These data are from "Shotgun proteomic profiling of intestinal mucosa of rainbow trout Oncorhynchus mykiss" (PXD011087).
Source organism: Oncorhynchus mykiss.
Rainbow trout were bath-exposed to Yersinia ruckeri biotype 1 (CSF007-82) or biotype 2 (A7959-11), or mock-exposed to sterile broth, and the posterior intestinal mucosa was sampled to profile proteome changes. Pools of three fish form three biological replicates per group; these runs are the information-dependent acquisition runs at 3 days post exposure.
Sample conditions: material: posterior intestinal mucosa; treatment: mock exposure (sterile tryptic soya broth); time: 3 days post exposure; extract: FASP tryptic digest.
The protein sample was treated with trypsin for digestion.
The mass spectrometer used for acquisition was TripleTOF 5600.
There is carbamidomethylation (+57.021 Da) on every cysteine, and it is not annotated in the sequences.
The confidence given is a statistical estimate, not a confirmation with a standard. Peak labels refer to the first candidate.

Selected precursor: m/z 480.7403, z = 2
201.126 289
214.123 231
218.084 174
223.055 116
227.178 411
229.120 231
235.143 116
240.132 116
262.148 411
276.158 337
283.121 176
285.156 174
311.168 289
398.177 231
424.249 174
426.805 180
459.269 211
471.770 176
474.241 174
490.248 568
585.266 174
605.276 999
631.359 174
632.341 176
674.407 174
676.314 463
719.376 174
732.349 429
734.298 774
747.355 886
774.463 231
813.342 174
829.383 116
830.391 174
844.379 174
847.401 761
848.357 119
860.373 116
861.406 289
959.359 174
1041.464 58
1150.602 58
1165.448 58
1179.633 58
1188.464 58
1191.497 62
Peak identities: 605.276 y5; 747.355 y7; 676.314 y6; 262.148 y2; 861.406 y8; 214.123 b2; 285.156 b3; 844.379 y8-NH3
Suggested sequence: VNAADIDSR
Probability: 0.95
Calculated mass: 959.4672 Da
Error: -1.2 ppm
Share of listed intensity explained: 31%
Bond coverage: 5 of 8
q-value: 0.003
Observed mass: 959.466 Da
Order not fixed by the main ion series: D5-D7, S8-R9